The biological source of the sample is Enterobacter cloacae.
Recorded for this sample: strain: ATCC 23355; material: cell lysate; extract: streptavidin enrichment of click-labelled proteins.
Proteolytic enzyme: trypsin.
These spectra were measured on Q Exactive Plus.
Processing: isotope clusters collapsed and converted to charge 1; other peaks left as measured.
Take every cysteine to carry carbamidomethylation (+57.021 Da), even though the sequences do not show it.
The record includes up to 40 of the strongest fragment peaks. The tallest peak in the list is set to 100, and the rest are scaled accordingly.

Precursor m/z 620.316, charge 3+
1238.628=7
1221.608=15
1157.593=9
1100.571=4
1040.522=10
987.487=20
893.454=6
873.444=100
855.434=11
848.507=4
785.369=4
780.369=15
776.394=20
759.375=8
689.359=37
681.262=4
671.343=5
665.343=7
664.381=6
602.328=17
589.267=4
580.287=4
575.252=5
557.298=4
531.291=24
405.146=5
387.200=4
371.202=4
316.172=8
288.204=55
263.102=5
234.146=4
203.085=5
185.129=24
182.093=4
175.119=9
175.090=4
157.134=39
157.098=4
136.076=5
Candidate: AIMASDLGLNPSSAGADIR
Match probability: 99%
Modified residues: none; Chemical formula: C77H131N23O28S; From protein: Ribosome-recycling factor (frr, A0ABD0BS30); Precursor neutral mass: 1857.926 Da; Order not shown by the fragments: A1-I2, A4-D6, G15-D17
Identified fragments:
* 157.134 = a2
* 175.090 = internal MA-CO
* 175.119 = y1
* 185.129 = b2
* 203.085 = internal MA
* 288.204 = y2
* 316.172 = b3
* 405.146 = internal MASD
* 531.291 = y5
* 589.267 = b6
* 602.328 = y6
* 671.343 = y7-H2O
* 689.359 = y7
* 759.375 = b8
* 776.394 = y8
* 855.434 = y9-H2O
* 873.444 = y9
* 987.487 = y10
* 1100.571 = y11
* 1157.593 = y12